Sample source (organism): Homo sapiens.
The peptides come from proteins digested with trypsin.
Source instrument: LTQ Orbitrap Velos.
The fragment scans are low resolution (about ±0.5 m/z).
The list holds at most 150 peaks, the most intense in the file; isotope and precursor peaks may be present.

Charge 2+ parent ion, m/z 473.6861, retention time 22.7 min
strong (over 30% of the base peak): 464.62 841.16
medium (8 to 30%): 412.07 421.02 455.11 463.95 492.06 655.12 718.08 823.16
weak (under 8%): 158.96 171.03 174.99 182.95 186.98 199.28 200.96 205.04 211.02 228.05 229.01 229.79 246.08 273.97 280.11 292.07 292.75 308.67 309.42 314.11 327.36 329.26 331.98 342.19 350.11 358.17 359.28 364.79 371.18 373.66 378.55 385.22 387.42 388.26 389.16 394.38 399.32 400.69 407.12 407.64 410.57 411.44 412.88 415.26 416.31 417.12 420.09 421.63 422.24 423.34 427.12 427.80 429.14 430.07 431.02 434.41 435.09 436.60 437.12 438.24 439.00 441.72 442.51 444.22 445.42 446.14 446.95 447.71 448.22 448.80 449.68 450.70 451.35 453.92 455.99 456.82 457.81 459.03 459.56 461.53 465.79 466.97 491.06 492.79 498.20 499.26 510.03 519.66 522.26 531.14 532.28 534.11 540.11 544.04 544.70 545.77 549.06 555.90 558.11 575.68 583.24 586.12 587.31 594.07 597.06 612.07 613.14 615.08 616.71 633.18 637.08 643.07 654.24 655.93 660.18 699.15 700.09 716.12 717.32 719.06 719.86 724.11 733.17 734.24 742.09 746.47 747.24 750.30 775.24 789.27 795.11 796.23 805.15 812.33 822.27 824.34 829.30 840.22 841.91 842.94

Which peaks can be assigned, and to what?
y3 +SVS 292.07, y4 +Y 455.11, y6 +GC 615.08, y7 +C 718.08, b2 +DL 229.01, b3 +C 331.98, b5 +GC 492.06, b6 +Y 655.12, b7 +S 742.09, b8 +V 841.16, b8-H2O 823.16, a2 200.96, prec-H2O²⁺ 464.62, y4+i 455.99, b6+i 655.93, y7+i 719.06, b8-H2O+i 824.34

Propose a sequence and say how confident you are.
DLCGCYSVS - 99%

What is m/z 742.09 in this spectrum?
It is b7 at m/z 742.09: the first 7 residues (DLCGCYS), charge 1+.

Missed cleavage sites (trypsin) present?
The peptide contains none.